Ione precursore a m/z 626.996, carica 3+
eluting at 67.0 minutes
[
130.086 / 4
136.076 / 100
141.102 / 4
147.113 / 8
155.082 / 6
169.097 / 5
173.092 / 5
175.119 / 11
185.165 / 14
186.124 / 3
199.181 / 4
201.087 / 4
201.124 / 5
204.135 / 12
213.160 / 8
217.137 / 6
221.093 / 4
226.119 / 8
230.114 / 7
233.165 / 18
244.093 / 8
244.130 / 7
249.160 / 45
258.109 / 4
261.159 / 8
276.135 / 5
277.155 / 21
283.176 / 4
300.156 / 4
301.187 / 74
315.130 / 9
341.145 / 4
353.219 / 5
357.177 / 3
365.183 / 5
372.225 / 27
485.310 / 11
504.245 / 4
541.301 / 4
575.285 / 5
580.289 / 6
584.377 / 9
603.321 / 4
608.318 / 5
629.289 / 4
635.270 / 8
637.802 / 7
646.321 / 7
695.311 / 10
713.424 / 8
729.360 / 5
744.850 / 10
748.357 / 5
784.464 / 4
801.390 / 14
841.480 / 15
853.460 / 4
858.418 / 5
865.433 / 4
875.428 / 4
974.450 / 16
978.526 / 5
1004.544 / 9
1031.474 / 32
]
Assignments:
- 130.09: y1-17
- 136.08: Imm-Y
- 141.10: int. AP-28
- 147.11: y1
- 155.08: int. PG
- 169.10: int. AP
- 173.09: int. AT
- 185.17: int. VL-28
- 186.12: y2-18
- 201.09: int. EA
- 204.14: y2
- 213.16: int. VL
- 221.09: int. YG
- 226.12: int. APG
- 230.11: int. TQ
- 233.17: a2
- 244.09: int. NE
- 244.13: int. AAT
- 258.11: int. GAE
- 261.16: b2
- 283.18: y3-18
- 300.16: int. AEV
- 301.19: y3
- 315.13: int. NEA
- 357.18: int. GAEV
- 372.23: y4
- 485.31: y5
- 504.25: b4
- 575.29: b5
- 584.38: y6
- 608.32: y12-18^2
- 629.29: b6-17
- 646.32: b6
- 713.42: y7
- 729.36: b7-18
- 784.46: y8
- 801.39: y16-17^2
- 841.48: y9
- 875.43: b8
- 1004.54: y10
Ranking:
1) LFNEAATQYGAEVLAPGK: 90%
PTMs: none
Share of listed intensity explained: 67%
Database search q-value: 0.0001
Species: Myxococcus xanthus
Neutral mass: 1877.966 Da
Order not shown by the fragments: L1-F2, N3-E4, T7-Q8
Probable co-eluting peptide: YLLVDDKGPEIC[Carbamidomethyl]WNR [z=3] - y1 175.12, b2 277.16, y4 635.27, y5 748.36, y7 974.45, y8 1031.47

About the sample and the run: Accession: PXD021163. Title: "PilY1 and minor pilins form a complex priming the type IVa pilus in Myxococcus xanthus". The sample material stems from Myxococcus xanthus DK 1622. The sample: strain: DK1622 derivative. Cleavage enzyme: trypsin. The instrument was Q Exactive.